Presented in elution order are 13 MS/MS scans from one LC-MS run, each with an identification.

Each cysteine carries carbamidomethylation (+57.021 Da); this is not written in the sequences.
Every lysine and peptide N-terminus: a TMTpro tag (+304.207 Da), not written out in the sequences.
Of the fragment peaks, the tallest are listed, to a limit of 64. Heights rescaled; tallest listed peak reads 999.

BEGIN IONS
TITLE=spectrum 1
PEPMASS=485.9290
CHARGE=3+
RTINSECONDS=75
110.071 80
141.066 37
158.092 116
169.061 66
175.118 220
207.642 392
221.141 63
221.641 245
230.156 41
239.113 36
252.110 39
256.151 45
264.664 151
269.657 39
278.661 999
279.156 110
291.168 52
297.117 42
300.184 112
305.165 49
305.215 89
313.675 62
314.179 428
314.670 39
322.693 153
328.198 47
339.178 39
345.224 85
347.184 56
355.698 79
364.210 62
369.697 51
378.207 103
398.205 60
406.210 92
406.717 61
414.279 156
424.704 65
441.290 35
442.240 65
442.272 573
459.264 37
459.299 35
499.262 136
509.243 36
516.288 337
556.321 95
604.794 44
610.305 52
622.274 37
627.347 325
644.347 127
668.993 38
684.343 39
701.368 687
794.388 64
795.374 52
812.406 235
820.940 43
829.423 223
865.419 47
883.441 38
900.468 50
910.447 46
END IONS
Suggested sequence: HNAQGQGNGLR
Match probability: 99%
Other candidates: none in contention
Annotation: {"278.661": "b2(2+)", "701.368": "y7", "442.272": "b1", "314.179": "b3(2+)", "516.288": "y5", "627.347": "b3", "221.641": "b1(2+)", "812.406": "y8-NH3", "829.423": "y8", "175.118": "y1", "414.279": "a1", "499.262": "b7(2+)", "644.347": "y6", "158.092": "y1-NH3", "378.207": "b4(2+)", "556.321": "b2", "305.215": "intact tag", "345.224": "y3", "110.071": "immonium H", "442.240": "y4-NH3", "406.717": "b5(2+)", "398.205": "b5-NH3(2+)", "369.697": "b4-NH3(2+)", "900.468": "y9", "328.198": "y3-NH3", "269.657": "b2-H2O(2+)", "684.343": "y7-NH3", "883.441": "y9-NH3", "459.264": "y4"}

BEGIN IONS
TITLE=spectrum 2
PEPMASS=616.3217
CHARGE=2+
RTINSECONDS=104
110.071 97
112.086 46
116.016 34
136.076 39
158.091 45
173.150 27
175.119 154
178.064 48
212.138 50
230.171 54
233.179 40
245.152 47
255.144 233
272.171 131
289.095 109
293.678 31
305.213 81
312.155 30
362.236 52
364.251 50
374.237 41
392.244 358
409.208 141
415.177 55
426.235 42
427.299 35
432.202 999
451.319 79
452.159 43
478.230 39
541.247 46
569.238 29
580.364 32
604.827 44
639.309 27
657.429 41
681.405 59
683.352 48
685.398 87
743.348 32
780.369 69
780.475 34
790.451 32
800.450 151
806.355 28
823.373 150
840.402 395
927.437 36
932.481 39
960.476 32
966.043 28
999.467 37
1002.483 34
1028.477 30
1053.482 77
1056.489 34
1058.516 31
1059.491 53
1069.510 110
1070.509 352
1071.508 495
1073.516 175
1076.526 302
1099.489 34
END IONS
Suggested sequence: SPPVDCPR
Match probability: 95%
Other candidates: none in contention
Annotation: {"432.202": "y3", "840.402": "y7", "392.244": "b1", "255.144": "y2-NH3", "175.119": "y1", "800.450": "b5", "823.373": "y7-NH3", "409.208": "internal PPVD", "272.171": "y2", "305.213": "intact tag", "415.177": "y3-NH3", "364.251": "a1", "112.086": "immonium R-NH3", "158.091": "y1-NH3", "932.481": "a6", "960.476": "b6", "743.348": "y6", "312.155": "internal PVD", "569.238": "internal PPVDC"}

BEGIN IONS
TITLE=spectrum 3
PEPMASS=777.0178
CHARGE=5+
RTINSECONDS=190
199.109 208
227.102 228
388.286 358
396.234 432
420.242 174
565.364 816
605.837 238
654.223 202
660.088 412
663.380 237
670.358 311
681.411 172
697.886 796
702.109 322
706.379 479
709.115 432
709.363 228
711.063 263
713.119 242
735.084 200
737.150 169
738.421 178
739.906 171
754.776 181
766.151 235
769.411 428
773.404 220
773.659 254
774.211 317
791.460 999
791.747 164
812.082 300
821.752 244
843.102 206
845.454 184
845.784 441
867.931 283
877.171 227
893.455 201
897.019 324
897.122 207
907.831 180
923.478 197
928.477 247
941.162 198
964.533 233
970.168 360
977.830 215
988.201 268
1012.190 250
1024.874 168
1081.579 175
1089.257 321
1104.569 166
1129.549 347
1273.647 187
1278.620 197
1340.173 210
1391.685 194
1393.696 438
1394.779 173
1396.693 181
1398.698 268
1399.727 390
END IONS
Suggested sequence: DQVAEKDPTQHKEDEGEIQPENK
Match probability: 90%
Other candidates: none in contention
Annotation: {"791.460": "y4", "565.364": "y2", "697.886": "b7(2+)", "845.784": "b14(3+)+i", "396.234": "y4(2+)", "988.201": "b18(3+)", "845.454": "b14(3+)", "420.242": "b1", "1394.779": "b7"}

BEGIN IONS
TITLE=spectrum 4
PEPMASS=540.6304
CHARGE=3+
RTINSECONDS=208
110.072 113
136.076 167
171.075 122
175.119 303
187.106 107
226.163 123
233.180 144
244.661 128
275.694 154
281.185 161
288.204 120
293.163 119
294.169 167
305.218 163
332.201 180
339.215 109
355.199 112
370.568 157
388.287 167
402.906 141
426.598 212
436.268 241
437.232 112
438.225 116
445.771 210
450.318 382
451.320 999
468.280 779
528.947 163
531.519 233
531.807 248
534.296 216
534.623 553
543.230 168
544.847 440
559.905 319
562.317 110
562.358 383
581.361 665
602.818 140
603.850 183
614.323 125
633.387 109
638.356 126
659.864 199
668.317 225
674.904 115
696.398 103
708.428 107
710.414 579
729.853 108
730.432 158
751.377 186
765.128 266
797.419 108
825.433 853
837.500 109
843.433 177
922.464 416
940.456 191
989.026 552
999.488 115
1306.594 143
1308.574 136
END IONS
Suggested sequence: YIEDDTQK
Match probability: 95%
Other candidates: none in contention
Annotation: {"451.320": "y1", "825.433": "b4", "468.280": "b1", "581.361": "b2", "710.414": "b3", "534.623": "precursor-H2O(3+)", "562.358": "y2-NH3", "940.456": "b5", "332.201": "y3-NH3(2+)", "136.076": "immonium Y", "226.163": "y1(2+)"}

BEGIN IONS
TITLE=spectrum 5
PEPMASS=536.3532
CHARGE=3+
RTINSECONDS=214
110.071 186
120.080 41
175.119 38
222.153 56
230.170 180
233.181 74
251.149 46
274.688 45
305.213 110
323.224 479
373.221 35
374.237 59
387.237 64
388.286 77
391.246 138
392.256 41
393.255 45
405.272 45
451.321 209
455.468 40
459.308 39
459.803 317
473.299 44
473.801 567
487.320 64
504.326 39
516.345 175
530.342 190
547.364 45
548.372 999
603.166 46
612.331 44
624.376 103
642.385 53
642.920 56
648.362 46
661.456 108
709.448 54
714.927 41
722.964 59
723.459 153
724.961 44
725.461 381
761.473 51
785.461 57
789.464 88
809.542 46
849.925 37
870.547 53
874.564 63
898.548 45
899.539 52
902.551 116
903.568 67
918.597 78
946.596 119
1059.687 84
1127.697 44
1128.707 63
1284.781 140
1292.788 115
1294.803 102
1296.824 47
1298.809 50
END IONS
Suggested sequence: ASLRTLIPK
Match probability: 85%
Other candidates: none in contention
Annotation: {"548.372": "y2", "473.801": "b6(2+)", "451.321": "y1", "530.342": "b7(2+)", "516.345": "y6(2+)", "946.596": "b6", "305.213": "intact tag", "661.456": "y3", "1059.687": "b7", "918.597": "a6", "274.688": "y2(2+)"}

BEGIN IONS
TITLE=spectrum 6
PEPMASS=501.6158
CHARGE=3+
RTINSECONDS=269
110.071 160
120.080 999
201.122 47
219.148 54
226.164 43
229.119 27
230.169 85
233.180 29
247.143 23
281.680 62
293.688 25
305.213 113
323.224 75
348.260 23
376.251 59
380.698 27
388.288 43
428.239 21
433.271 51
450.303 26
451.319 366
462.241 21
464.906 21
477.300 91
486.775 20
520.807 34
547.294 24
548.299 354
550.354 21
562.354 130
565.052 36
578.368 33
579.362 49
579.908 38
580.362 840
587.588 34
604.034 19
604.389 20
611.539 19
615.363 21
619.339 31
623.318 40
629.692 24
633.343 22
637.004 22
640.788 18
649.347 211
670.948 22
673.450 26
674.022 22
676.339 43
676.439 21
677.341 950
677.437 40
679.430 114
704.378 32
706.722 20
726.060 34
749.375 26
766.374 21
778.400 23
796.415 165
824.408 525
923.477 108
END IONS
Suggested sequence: AGDEFVEK
Match probability: 99%
Other candidates: none in contention
Annotation: {"120.080": "immonium F", "677.341": "b4", "580.362": "y2", "824.408": "b5", "451.319": "y1", "548.299": "b3", "649.347": "a4", "796.415": "a5", "562.354": "y2-H2O", "679.430": "y3", "305.213": "intact tag", "923.477": "b6", "281.680": "y2-H2O(2+)", "376.251": "b1", "219.148": "internal FV-CO", "433.271": "b2", "201.122": "internal VE-CO", "226.164": "y1(2+)", "229.119": "internal VE", "247.143": "internal FV", "348.260": "a1"}

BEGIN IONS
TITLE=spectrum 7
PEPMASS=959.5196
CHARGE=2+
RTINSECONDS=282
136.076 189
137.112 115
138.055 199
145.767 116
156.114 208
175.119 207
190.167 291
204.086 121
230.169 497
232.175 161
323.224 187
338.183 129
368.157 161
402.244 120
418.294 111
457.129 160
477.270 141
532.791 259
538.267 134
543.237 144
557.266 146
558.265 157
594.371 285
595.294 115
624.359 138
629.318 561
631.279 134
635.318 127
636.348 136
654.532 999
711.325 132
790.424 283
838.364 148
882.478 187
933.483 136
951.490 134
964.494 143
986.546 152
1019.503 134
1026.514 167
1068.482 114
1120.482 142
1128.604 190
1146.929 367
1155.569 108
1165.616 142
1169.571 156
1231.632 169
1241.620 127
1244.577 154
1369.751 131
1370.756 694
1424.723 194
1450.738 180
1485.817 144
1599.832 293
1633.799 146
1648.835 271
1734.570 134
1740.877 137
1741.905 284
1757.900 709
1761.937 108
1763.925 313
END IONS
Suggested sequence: EDGLAQQQTQLNLR
Match probability: 90%
Other candidates: none in contention
Annotation: {"790.424": "b5", "175.119": "y1", "1128.604": "y9", "1369.751": "y12", "402.244": "y3"}

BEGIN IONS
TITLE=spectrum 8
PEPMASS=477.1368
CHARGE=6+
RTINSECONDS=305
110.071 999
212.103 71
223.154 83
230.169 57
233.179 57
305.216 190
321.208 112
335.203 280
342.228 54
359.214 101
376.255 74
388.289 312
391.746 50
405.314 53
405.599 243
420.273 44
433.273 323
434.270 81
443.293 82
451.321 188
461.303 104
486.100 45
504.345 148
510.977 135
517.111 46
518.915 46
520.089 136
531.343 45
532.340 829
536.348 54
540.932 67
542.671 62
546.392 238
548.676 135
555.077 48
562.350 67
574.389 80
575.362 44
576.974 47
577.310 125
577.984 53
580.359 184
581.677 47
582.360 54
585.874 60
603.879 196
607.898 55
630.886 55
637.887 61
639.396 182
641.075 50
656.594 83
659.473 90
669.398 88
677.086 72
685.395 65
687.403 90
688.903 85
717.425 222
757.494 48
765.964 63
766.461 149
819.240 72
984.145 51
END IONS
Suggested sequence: AGVHIKLPNLGKHEK
Match probability: 99%
Other candidates: none in contention
Annotation: {"110.071": "immonium H", "532.340": "b3", "433.273": "b2", "335.203": "b4(2+)", "405.599": "b6(3+)", "546.392": "internal IK", "717.425": "y3", "603.879": "y5(2+)", "305.216": "intact tag", "451.321": "y1", "580.359": "y2", "504.345": "a3", "548.676": "y9(3+)", "510.977": "y8(3+)", "359.214": "y3(2+)", "659.473": "internal IKL", "669.398": "b4", "443.293": "b7(3+)", "376.255": "b1", "212.103": "internal PN", "562.350": "y2-H2O", "765.964": "y8(2+)", "607.898": "b6(2+)", "391.746": "b5(2+)", "575.362": "y4(2+)"}

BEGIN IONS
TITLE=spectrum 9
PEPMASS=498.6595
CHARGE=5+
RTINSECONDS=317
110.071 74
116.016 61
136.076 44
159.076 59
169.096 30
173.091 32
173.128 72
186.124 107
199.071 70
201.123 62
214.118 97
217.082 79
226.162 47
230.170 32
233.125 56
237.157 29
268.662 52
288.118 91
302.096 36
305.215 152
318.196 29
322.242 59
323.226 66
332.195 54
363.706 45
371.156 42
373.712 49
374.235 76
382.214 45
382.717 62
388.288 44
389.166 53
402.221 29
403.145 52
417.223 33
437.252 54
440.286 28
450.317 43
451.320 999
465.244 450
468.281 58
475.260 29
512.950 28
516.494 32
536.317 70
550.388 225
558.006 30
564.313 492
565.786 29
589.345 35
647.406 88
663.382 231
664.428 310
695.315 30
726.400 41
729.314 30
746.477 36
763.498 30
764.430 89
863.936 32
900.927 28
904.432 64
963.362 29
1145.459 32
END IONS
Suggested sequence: CVVTGEDGSESEATVNVK
Match probability: 90%
Other candidates: none in contention
Annotation: {"451.320": "y1", "564.313": "b2", "465.244": "b1", "664.428": "y3", "663.382": "b3", "550.388": "y2", "305.215": "intact tag", "186.124": "internal VN-CO", "214.118": "internal VN", "288.118": "internal TGE", "764.430": "b4", "647.406": "y3-NH3", "217.082": "internal SE", "173.128": "internal VT-CO", "199.071": "internal SE-H2O", "536.317": "a2", "201.123": "internal VT", "159.076": "internal TG", "437.252": "a1", "389.166": "internal SEAT", "403.145": "internal TGED", "226.162": "y1(2+)", "302.096": "internal GED", "746.477": "y4-NH3", "173.091": "internal AT", "763.498": "y4"}

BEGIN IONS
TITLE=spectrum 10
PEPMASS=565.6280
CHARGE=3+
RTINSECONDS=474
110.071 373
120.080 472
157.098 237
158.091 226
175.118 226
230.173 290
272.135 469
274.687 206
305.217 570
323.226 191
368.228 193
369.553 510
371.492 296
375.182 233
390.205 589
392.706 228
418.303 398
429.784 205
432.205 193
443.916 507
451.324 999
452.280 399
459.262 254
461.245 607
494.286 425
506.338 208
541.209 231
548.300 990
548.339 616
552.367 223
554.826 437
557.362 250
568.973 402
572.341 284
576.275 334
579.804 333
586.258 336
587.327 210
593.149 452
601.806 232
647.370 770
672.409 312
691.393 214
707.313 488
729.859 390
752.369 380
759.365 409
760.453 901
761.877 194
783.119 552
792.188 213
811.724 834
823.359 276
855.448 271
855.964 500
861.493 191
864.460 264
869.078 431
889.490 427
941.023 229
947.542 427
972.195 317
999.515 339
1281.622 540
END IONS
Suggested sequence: AGDVIEVMDATNR
Match probability: 99%
Other candidates: none in contention
Annotation: {"548.300": "b3", "760.453": "b5", "647.370": "b4", "461.245": "y4", "390.205": "y3", "707.313": "y6", "272.135": "y2-NH3", "889.490": "b6", "576.275": "y5", "158.091": "y1-NH3", "175.118": "y1", "861.493": "a6"}

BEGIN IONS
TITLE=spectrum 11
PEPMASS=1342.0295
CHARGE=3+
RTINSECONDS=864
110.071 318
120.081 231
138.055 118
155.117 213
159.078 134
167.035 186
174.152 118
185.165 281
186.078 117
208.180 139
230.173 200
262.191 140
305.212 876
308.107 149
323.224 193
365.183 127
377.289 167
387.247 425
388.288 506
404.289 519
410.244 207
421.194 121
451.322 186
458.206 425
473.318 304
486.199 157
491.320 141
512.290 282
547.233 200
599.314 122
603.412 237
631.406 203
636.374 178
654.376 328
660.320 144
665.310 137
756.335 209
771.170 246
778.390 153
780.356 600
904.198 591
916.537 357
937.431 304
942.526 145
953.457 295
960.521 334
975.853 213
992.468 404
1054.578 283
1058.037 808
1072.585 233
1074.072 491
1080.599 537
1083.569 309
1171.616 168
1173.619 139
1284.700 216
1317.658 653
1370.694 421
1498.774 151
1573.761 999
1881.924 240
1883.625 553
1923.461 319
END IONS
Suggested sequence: VSYPLCFIFSSPVGCKPEQQMMYAGSK
Match probability: 90%
Other candidates: none in contention
Annotation: {"1573.761": "y11", "404.289": "b1", "1370.694": "y19(2+)", "960.521": "y6", "654.376": "b3", "1083.569": "y13(2+)", "120.081": "immonium F", "1284.700": "b8", "451.322": "y1", "636.374": "b3-H2O", "1171.616": "b7", "778.390": "y11-H2O(2+)", "491.320": "b2", "421.194": "internal LCF"}

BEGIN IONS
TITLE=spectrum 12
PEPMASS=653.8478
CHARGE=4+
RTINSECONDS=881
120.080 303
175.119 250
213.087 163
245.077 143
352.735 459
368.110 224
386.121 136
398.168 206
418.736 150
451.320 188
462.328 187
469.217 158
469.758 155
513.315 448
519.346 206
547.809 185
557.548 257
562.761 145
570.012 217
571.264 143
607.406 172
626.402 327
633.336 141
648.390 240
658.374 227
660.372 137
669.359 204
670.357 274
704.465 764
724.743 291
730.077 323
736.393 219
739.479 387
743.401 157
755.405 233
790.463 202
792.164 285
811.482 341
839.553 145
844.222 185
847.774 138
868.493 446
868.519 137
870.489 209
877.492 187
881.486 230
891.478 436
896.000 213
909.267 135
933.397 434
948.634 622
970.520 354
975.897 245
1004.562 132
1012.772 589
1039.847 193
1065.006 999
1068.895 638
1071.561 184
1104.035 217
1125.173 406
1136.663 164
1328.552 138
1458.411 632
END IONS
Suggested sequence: TLENELDELDPDNALLPAGLR
Match probability: 90%
Other candidates: none in contention
Annotation: {"513.315": "y5", "891.478": "b5", "739.479": "y7", "626.402": "y6", "175.119": "y1", "648.390": "b3", "519.346": "b2", "1136.663": "y11", "1004.562": "b6"}

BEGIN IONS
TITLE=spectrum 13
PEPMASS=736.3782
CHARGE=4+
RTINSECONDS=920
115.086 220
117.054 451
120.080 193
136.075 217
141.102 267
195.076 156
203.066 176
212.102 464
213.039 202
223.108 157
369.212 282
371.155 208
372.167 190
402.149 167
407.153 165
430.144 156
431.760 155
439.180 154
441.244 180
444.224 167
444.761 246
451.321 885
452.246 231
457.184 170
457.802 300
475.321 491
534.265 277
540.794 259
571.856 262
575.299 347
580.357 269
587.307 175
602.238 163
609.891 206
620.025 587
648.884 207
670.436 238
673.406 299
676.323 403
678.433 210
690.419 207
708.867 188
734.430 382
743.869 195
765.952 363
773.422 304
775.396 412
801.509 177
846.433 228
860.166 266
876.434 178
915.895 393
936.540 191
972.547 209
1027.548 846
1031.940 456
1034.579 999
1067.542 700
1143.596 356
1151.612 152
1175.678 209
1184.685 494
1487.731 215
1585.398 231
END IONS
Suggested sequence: AVYQDADIYLLDDPLSAVDAEVSR
Match probability: 90%
Other candidates: none in contention
Annotation: {"1067.542": "b7", "475.321": "b2", "775.396": "y7", "676.323": "y6", "1143.596": "y11", "846.433": "y8", "136.075": "immonium Y", "743.869": "y14(2+)"}

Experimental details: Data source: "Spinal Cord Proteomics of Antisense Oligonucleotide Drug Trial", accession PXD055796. The analysed material came from Homo sapiens. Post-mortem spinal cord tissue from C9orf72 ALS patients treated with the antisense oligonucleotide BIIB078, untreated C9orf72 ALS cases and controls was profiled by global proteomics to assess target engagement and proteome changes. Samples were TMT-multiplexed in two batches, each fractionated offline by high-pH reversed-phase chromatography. Sample details: run type: fraction series; material: spinal cord tissue; extract: high-pH reversed-phase peptide fraction; fraction: 54. The peptides result from digestion with trypsin. Setup: Orbitrap Astral, HCD.